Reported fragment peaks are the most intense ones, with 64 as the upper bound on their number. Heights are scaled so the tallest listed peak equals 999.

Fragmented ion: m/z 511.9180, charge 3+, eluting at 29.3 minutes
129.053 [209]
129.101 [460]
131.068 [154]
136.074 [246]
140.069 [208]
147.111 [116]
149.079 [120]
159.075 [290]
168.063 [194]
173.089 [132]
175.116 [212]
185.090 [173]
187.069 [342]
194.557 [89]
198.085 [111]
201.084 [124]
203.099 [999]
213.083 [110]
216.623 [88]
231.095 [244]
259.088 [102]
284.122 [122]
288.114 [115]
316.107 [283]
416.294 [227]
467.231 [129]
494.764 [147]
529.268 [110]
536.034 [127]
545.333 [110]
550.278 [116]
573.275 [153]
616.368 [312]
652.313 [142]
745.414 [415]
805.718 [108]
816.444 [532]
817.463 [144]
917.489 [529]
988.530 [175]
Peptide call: TEGEEATAEAEKLR [0.99]
Mods: none; Molecular formula: C62H104N18O27; Precursor mass error: +0.2 ppm; Share of listed intensity explained: 65%; Bond coverage: 10 of 13; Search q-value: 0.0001; Observed mass: 1532.732 Da; Order taken from the database: T1-E2, K12-L13
Peak assignments:
m/z 159.075: int(EG-CO)
m/z 173.089: int(AT)
m/z 175.116: y1+
m/z 187.069: int(EG)
m/z 201.084: int(EA)
m/z 203.099: a2+
m/z 213.083: b2-H2O+
m/z 231.095: b2+
m/z 259.088: int(EE)
m/z 288.114: b3+
m/z 316.107: int(EGE)
m/z 416.294: y3+
m/z 494.764: y9++
m/z 545.333: y4+
m/z 550.278: y10-H2O++
m/z 616.368: y5+
m/z 652.313: y12++
m/z 745.414: y6+
m/z 816.444: y7+
m/z 917.489: y8+
m/z 988.530: y9+

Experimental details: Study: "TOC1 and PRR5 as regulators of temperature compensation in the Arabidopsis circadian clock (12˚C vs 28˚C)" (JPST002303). Taxonomy: Arabidopsis thaliana. For digestion, trypsin was used. Fragmentation by HCD; spectra measured on Orbitrap Exploris 480.